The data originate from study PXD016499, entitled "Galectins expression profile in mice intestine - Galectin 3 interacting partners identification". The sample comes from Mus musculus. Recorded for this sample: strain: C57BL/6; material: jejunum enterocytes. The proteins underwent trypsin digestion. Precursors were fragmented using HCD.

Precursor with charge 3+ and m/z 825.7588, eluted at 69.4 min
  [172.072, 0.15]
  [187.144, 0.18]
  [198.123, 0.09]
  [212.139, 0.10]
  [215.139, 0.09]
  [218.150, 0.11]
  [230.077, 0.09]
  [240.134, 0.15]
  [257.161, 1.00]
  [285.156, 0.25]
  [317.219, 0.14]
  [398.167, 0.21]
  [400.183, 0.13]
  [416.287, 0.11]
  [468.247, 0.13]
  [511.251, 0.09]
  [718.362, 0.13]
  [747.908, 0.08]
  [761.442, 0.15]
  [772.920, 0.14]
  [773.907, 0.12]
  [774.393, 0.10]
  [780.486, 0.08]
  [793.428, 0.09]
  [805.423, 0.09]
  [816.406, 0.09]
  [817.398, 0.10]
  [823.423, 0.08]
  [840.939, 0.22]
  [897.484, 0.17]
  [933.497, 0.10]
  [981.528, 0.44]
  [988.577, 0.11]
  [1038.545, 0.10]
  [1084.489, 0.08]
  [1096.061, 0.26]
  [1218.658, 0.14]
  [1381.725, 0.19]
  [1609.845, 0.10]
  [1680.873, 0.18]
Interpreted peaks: 218.15: y2 +AK, 317.22: y3 +V, 416.29: y4 +V, 988.58: y9, 1218.66: y11 +TE, 1381.73: y12 +Y, 747.91: y13^2+ +I, 1609.85: y14 +D, 805.42: y14^2+, 1680.87: y15 +A, 840.94: y15^2+, 897.48: y16^2+ +I, 981.53: y18^2+ +PA, 1038.55: y19^2+ +N, 1096.06: y20^2+ +D, 172.07: b1 +(cam)-N, 285.16: b2 +I, 400.18: b3 +D, 257.16: a2, 230.08: int DN, 398.17: int DNPA, 468.25: int PAIAD
Proposed peptide: (cam)-NIDNPAIADIYTEHAHQVVVAK
Match probability: 90%
Alternatives: none
Modifications: carbamidomethylation on the N-terminus | Chemical formula: C109H171N31O35 | Calculated mass: 2474.2554 Da | Mass error: -0.3 ppm | Cleavages seen: 14 of 21 | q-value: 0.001 | From protein: WD repeat-containing protein 1 (Wdr1, O88342) | Observed mass: 2474.255 Da | Order taken from the database: P5-A6, T12-E13, H14-V18, A21-K22